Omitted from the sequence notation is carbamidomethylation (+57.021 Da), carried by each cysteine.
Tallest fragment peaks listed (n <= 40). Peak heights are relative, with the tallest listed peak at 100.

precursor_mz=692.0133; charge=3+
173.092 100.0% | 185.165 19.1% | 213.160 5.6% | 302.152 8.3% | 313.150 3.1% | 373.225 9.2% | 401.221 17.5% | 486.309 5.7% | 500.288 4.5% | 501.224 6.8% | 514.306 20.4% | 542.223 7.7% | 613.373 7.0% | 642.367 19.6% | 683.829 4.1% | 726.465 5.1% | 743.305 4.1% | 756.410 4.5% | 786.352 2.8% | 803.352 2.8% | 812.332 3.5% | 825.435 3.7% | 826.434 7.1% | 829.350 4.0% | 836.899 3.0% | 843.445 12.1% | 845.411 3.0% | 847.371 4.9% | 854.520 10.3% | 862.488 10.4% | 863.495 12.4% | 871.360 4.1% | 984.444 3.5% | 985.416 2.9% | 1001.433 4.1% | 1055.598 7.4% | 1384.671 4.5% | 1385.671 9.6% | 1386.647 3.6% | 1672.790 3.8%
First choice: VIPGFVIQGGSPTNNDFGTPG
Est. probability: 0.90
Alternative assignments: none
Mods: none | Formula: C93H140N24O30 | Mass error: +0.7 ppm | Share of listed intensity explained: 65% | Cleavages seen: 7 of 20 | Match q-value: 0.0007 | Protein match: Peptidyl-prolyl cis-trans isomerase (cypB, A0A0D8FTG1) | Protein's organism: Ferrimicrobium acidiphilum
Identified fragments:
173.092 100.0% (y2) | 185.165 19.1% (a2) | 213.160 5.6% (b2) | 302.152 8.3% (internal PGF) | 313.150 3.1% (y4-H2O) | 373.225 9.2% (none) | 401.221 17.5% (internal PGFV) | 486.309 5.7% (a5) | 500.288 4.5% (none) | 501.224 6.8% (none) | 514.306 20.4% (b5) | 542.223 7.7% (internal PTNND) | 613.373 7.0% (b6) | 642.367 19.6% (internal PGFVIQ) | 683.829 4.1% (none) | 726.465 5.1% (b7) | 743.305 4.1% (none) | 756.410 4.5% (none) | 786.352 2.8% (none) | 803.352 2.8% (y8-H2O) | 812.332 3.5% (none) | 825.435 3.7% (none) | 826.434 7.1% (none) | 829.350 4.0% (none) | 836.899 3.0% (none) | 843.445 12.1% (none) | 845.411 3.0% (none) | 847.371 4.9% (none) | 854.520 10.3% (b8) | 862.488 10.4% (none) | 863.495 12.4% (none) | 871.360 4.1% (none) | 984.444 3.5% (none) | 985.416 2.9% (none) | 1001.433 4.1% (y10-H2O) | 1055.598 7.4% (b11) | 1384.671 4.5% (none) | 1385.671 9.6% (none) | 1386.647 3.6% (none) | 1672.790 3.8% (none)

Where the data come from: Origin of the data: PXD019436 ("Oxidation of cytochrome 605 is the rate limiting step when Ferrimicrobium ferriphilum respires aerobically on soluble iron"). Material from Ferrimicrobium acidiphilum DSM 19497 was analysed. Protein cleavage by trypsin. Instrument used: Orbitrap Fusion. Fragmentation used: HCD.